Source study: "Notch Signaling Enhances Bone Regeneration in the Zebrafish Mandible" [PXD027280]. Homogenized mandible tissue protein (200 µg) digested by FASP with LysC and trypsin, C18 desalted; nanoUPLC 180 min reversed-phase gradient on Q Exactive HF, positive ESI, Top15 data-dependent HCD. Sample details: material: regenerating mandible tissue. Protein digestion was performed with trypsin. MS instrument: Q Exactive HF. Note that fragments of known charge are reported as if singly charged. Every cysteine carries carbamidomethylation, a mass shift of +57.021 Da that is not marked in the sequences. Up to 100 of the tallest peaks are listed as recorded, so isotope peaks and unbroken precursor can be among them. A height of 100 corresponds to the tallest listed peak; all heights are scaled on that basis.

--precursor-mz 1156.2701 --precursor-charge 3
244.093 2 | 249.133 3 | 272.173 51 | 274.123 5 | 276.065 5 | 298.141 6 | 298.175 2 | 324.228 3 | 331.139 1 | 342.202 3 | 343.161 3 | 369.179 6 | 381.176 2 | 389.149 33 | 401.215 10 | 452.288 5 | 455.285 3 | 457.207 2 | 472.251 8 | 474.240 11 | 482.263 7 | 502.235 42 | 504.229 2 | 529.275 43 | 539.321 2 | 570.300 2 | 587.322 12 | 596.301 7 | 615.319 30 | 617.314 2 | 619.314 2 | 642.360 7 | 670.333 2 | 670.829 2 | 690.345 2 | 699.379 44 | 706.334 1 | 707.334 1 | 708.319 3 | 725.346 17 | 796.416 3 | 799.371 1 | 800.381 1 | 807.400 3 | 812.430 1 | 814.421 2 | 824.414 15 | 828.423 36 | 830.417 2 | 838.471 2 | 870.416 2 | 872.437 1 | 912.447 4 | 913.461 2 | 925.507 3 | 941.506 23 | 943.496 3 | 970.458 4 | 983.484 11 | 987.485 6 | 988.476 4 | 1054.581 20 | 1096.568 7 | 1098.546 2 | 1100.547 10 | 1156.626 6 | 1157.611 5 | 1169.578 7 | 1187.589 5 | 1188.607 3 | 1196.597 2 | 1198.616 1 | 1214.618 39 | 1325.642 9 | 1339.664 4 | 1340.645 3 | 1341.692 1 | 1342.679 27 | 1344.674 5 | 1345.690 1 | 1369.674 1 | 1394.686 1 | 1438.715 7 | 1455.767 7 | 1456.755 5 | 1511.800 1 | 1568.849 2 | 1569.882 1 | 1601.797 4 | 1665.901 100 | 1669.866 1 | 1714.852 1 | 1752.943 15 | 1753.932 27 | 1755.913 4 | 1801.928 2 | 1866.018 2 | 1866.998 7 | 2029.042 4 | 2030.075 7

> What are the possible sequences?
ICDLLPEAAINEVYLSPLLQCLIEGLGAEPR
Chance of being right: 99%

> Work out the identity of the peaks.
244.093 internal NE, 272.173 y2, 274.123 b2, 276.065 internal CD, 298.141 internal PEA, 298.175 internal LSP, 324.228 internal LLP, 342.202 internal DLL, 343.161 internal NEV, 369.179 internal PEAA, 389.149 b3, 401.215 y3, 452.288 internal PLLQ, 472.251 y4, 474.240 a4, 482.263 internal PEAAI, 502.235 b4, 529.275 y5, 587.322 a5, 596.301 internal PEAAIN, 615.319 b5, 642.360 y6, 699.379 y7, 828.423 y8, 912.447 b8, 941.506 y9, 983.484 b9, 1054.581 y10, 1096.568 b10, 1196.597 y11-H2O, 1214.618 y11, 1325.642 y12-NH3, 1339.664 b12, 1342.679 y12, 1438.715 b13, 1455.767 y13, 1568.849 y14, 1601.797 b14, 1665.901 y15, 1714.852 b15, 1752.943 y16, 1753.932 y16 iso1, 1801.928 b16, 1866.018 y17

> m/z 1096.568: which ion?
The peak at m/z 1096.568 comes from b10, that is, the first 10 residues (ICDLLPEAAI), charge 1+.

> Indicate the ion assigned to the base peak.
m/z 1665.901, ion y15, the last 15 residues (PLLQCLIEGLGAEPR), charge 1+.